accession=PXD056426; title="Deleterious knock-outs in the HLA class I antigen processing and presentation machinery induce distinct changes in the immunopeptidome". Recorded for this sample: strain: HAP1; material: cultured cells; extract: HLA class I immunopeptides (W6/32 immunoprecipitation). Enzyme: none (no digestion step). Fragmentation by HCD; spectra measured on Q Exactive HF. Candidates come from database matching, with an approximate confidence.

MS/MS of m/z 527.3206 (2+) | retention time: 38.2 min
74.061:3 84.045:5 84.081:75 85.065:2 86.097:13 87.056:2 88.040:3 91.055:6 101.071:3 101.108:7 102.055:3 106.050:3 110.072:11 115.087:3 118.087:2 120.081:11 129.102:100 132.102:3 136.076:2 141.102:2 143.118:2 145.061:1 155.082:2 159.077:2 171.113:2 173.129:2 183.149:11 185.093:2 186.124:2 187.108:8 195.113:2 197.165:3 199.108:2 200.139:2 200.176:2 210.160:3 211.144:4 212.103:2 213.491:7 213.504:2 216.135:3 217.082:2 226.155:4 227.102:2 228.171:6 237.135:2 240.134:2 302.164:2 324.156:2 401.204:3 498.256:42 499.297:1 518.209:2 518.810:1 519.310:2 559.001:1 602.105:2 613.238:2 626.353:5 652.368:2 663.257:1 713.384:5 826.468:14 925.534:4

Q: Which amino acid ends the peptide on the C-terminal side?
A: Valine, i.e. V.

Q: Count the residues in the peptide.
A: Its length is 10 residues.

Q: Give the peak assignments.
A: y1 118.087 | y4 401.204 | y5 498.256 | y6 626.353 | y7 713.384 | y8 826.468 | y9 925.534 | b2 228.171 | b2-H2O 210.160 | b2-NH3 211.144 | a1 101.108 | a2 200.176 | p-NH3 2+ 518.810 | internal PPE 324.156 | immonium E-H2O 84.045 | immonium K-NH3 84.081 | immonium L/I 86.097 | immonium E 102.055

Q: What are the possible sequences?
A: KVLSKPPEGV
Certainty: 99%

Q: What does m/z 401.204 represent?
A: m/z 401.204 is assigned as y4, that is, the last 4 residues (PEGV), charge 1+.

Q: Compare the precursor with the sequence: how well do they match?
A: The expected m/z is 527.3188, making the error +3.5 ppm.

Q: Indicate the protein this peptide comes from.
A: A-kinase anchor protein 12 (AKAP12, Q02952), residues 487 to 496.